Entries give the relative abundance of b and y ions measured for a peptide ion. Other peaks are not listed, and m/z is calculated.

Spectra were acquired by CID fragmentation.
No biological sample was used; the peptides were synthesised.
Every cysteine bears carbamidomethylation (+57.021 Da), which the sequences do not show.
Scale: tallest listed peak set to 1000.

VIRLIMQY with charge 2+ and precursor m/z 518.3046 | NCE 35
182.081 <508> (y1)
213.160 <31> (b2)
298.218 <64> (b5²⁺)
310.140 <341> (y2)
363.738 <38> (b6²⁺)
369.261 <97> (b3)
412.228 <38> (y6²⁺)
427.768 <1000> (b7²⁺)
441.180 <346> (y3)
482.345 <67> (b4)
554.264 <29> (y4)
595.429 <534> (b5)
667.348 <75> (y5)
726.469 <499> (b6)
823.449 <106> (y6)
854.528 <818> (b7)
936.534 <5> (y7)

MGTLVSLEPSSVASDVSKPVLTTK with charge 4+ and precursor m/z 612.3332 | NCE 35
175.108 <3> (y3²⁺)
189.069 <2> (b2)
248.160 <1> (y2)
262.841 <2> (y7³⁺)
281.184 <3> (y5²⁺)
290.117 <7> (b3)
349.208 <2> (y3)
363.217 <1> (y10³⁺)
392.227 <8> (y11³⁺)
403.201 <19> (b4)
437.274 <6> (y8²⁺)
448.929 <12> (y13³⁺)
462.292 <11> (y4)
477.940 <14> (y14³⁺)
502.269 <133> (b5)
506.951 <23> (y15³⁺)
539.302 <1000> (y16³⁺)
544.322 <15> (y10²⁺)
561.361 <21> (y5)
582.316 <84> (y17³⁺)
587.838 <34> (y11²⁺)
589.301 <57> (b6)
620.010 <8> (y18³⁺)
623.356 <116> (y12²⁺)
649.021 <113> (y19³⁺)
658.413 <15> (y6)
672.890 <36> (y13²⁺)
702.385 <73> (b7)
716.406 <72> (y14²⁺)
719.739 <10> (y21³⁺)
753.421 <6> (y22³⁺)
759.922 <46> (y15²⁺)
772.428 <10> (y23³⁺)
786.508 <5> (y7)
808.449 <898> (y16²⁺)
831.428 <163> (b8)
872.970 <92> (y17²⁺)
873.540 <92> (y8)
894.956 <3> (b18²⁺)
928.481 <1> (b9)
929.512 <11> (y18²⁺)
943.482 <1> (b19²⁺)
972.609 <5> (y9)
973.028 <5> (y19²⁺)
1015.513 <9> (b10)
1022.562 <3> (y20²⁺)
1049.559 <2> (b21²⁺)
1087.636 <27> (y10)
1100.083 <1> (b22²⁺)
1102.545 <6> (b11)
1150.606 <1> (b23²⁺)
1174.668 <1> (y11)
1201.613 <1> (b12)
1272.650 <1> (b13)

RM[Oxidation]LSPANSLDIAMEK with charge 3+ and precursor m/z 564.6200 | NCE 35
204.102 <13> (y3²⁺)
209.118 <27> (b3²⁺)
276.155 <79> (y2)
296.162 <16> (y5²⁺)
301.160 <56> (b5²⁺)
304.144 <13> (b2)
336.679 <118> (b6²⁺)
393.700 <105> (b7²⁺)
407.196 <241> (y3)
410.218 <90> (y7²⁺)
417.228 <69> (b3)
437.216 <313> (b8²⁺)
453.734 <134> (y8²⁺)
478.233 <329> (y4)
493.758 <591> (b9²⁺)
504.260 <163> (b4)
510.755 <197> (y9²⁺)
546.274 <1000> (y10²⁺)
551.271 <246> (b10²⁺)
591.317 <186> (y5)
594.800 <77> (y11²⁺)
601.313 <106> (b5)
607.814 <238> (b11²⁺)
643.332 <313> (b12²⁺)
672.350 <243> (b6)
694.858 <46> (y13²⁺)
706.344 <911> (y6)
708.852 <378> (b13²⁺)
773.374 <252> (b14²⁺)
786.393 <111> (b7)
819.428 <212> (y7)
873.425 <104> (b8)
906.460 <77> (y8)
1020.503 <13> (y9)
1101.536 <20> (b10)
1188.593 <6> (y11)